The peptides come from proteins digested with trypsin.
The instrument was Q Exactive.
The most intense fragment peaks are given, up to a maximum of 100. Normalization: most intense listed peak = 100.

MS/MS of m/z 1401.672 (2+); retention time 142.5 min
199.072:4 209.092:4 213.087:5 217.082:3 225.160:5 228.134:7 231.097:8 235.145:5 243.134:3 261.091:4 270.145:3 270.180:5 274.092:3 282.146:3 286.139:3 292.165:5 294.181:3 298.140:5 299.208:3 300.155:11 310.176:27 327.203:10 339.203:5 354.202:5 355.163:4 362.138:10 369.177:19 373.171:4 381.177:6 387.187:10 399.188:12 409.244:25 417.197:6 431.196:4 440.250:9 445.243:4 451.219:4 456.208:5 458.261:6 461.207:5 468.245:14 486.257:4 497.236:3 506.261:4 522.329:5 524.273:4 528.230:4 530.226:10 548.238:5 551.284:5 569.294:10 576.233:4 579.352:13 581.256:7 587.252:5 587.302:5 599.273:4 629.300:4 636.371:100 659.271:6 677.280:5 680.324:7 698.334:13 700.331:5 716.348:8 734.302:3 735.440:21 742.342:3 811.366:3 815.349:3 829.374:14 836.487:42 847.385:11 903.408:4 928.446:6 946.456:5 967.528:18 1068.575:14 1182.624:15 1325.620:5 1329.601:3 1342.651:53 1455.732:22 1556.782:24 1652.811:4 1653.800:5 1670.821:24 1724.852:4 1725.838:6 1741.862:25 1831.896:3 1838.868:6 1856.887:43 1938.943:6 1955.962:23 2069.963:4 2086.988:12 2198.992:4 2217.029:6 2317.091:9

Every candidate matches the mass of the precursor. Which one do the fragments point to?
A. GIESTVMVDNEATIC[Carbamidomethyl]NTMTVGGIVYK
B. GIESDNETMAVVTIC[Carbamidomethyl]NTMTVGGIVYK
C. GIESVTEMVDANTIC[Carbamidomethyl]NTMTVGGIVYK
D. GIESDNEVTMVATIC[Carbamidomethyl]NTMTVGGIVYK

The answer is C. Count of matched b and y ions: 16 for A, 15 for B, 26 for C and 15 for D.

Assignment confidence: very strong, 99%
Fragment assignments:
310.18	y2
409.24	y3
522.33	y4
579.35	y5
636.37	y6
735.44	y7
836.49	y8
967.53	y9
1068.58	y10
1182.62	y11
1342.65	y12
1455.73	y13
1556.78	y14
1670.82	y15
1741.86	y16
1856.89	y17
1955.96	y18
2086.99	y19
2317.09	y21
300.16	b3
387.19	b4
486.26	b5
587.30	b6
716.35	b7
847.39	b8
946.46	b9
292.17	y2-H2O
1325.62	y12-NH3
1652.81	y15-H2O
1653.80	y15-NH3
1838.87	y17-H2O
1938.94	y18-NH3
2069.96	y19-NH3
282.15	b3-H2O
369.18	b4-H2O
468.25	b5-H2O
569.29	b6-H2O
698.33	b7-H2O
829.37	b8-H2O
928.45	b9-H2O
1329.60	b13-H2O
458.26	a5
199.07	int ES-H2O
213.09	int TE-H2O
217.08	int ES
228.13	int GGI
231.10	int TE
243.13	int IE
261.09	int EM
270.18	int GIV
286.14	int VDA
327.20	int VGGI
362.14	int TEM
417.20	int ESVT
461.21	int VTEM